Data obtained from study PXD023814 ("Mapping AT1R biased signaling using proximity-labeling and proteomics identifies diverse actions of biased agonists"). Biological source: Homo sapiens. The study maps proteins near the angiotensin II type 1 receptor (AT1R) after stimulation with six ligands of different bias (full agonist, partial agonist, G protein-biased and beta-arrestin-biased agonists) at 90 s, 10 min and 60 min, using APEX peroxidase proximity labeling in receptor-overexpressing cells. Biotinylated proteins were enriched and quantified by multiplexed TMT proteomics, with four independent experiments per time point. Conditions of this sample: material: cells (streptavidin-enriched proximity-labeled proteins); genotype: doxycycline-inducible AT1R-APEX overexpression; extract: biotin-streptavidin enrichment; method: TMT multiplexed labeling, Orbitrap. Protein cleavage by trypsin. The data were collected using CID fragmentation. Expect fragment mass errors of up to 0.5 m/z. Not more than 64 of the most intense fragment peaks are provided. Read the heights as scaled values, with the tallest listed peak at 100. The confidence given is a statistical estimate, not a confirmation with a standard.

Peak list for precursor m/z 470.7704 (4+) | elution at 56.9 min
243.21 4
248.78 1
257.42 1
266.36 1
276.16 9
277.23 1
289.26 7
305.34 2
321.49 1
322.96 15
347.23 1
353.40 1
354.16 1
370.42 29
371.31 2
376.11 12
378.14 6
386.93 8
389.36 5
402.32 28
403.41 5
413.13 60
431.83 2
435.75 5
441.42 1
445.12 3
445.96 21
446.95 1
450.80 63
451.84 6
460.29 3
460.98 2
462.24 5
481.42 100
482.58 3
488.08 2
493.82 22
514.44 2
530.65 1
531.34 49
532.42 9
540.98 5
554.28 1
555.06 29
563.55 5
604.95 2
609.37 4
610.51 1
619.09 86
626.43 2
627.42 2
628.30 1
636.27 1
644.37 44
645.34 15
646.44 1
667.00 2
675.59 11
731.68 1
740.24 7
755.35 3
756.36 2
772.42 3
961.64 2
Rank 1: [TMT6plex]-HLEPALAFQLELNR
Estimated probability: 0.99
Modified residues: a TMT 6/10/11-plex tag on the N-terminus; Calculated mass: 1879.0519 Da; Precursor error: +0.3 ppm; Share of listed intensity explained: 61%; Precursor neutral mass: 1879.052 Da
Peaks accounted for: y2 at 289.26, y3 at 402.32, y4 at 531.34, y5 at 644.37, y5 2+ at 322.96, y6 at 772.42, y6 2+ at 386.93, y7 2+ at 460.29, b3 at 609.37, b5 2+ at 389.36, b6 2+ at 445.96, b7 2+ at 481.42, b8 2+ at 555.06, b9 2+ at 619.09, b10 2+ at 675.59, b11 2+ at 740.24, y3 isotope at 403.41, y4 isotope at 532.42, b3 isotope at 610.51, y5 isotope at 645.34